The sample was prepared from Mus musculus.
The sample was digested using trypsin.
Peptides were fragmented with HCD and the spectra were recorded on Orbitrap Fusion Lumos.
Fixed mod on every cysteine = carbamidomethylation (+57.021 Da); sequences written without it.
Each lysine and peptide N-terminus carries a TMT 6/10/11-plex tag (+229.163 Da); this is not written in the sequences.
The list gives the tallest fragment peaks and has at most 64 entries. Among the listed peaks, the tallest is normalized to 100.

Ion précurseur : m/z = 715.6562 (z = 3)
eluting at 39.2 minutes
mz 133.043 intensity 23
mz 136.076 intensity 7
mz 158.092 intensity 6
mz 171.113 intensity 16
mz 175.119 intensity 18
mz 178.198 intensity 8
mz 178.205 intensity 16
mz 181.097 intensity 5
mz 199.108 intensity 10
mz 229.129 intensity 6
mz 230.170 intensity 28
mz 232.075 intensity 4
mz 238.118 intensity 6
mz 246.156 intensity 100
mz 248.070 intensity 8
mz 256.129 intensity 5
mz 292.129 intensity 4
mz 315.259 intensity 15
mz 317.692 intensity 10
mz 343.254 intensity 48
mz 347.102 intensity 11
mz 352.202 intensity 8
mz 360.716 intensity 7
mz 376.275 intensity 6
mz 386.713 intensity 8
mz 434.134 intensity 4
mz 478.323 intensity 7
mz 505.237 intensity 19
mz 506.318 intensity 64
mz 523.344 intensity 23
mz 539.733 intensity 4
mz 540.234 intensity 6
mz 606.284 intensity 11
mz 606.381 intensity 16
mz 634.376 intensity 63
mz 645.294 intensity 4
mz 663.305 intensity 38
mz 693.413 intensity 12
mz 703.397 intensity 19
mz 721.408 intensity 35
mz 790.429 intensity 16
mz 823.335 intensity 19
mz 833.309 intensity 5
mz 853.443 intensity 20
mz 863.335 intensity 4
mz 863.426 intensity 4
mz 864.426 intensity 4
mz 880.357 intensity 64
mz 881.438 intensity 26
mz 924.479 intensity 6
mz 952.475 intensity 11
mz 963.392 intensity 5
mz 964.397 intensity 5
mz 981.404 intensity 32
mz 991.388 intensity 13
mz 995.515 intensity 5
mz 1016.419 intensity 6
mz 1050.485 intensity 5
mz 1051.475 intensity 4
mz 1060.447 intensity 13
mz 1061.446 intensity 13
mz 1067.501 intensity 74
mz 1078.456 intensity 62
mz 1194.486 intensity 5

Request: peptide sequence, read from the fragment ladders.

The precursor m/z of 715.6562 at charge 3+ translates to a neutral mass of 2143.947 Da.

y series, C-terminal end first, starting from the mass of water plus a proton (19.018):
y1 175.119: +156.101 = R
y2 246.156: +71.037 = A
y? 505.237: +259.081 = a mass that would fit C(+57.02) + V, or M + Q
y? 606.284: +101.047 = T
y? 663.305: +57.021 = G
y? 823.335: +160.030 = C(+57.02)
y? 880.357: +57.022 = G
y? 981.404: +101.047 = T
y? 1078.456: +97.052 = P
Subtract the last y ion from the whole peptide (MH+): 1066.50 = a gap that this step does not resolve

Reading the b ions from the N-terminus, with a proton (1.007) as the start:
b1 343.254: +342.247 = L/I with the terminal +229.16
b2 506.318: +163.064 = Y
b3 634.376: +128.058 = Q
b4 721.408: +87.032 = S
b5 881.438: +160.030 = C(+57.02)
b6 952.475: +71.037 = A
b7 1067.501: +115.026 = D

Partial sequence: LYQSCADPTGCGT<gap 259.081>AR. Mass does not tell L from I, so L stands for either.

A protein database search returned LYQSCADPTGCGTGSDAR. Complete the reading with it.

The gap of 259.081 is GSD, calculated 259.080.
Peptide mass: 2143.947 Da (calculated).

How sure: secure
Annotation:
133.043: imm. C(cam)
136.076: imm. Y
158.092: y1-NH3+
171.113: internal PT-CO
175.119: y1+
181.097: y3++
199.108: internal PT
229.129: y2-NH3+
230.170: intact tag
232.075: internal CA
238.118: internal PTG-H2O
246.156: y2+
248.070: internal SC
256.129: internal PTG
292.129: internal YQ
315.259: a1+
343.254: b1+
347.102: internal CAD
434.134: internal SCAD
478.323: a2+
505.237: y5+
506.318: b2+
539.733: y11++
606.284: y6+
606.381: a3+
634.376: b3+
645.294: y7-H2O+
663.305: y7+
693.413: a4+
703.397: b4-H2O+
721.408: b4+
823.335: y8+
853.443: a5+
863.335: y9-NH3+
863.426: b5-H2O+
880.357: y9+
881.438: b5+
924.479: a6+
952.475: b6+
963.392: y10-H2O+
964.397: y10-H2O+ M+1
981.404: y10+
1050.485: b7-NH3+
1060.447: y11-H2O+
1061.446: y11-H2O+ M+1
1067.501: b7+
1078.456: y11+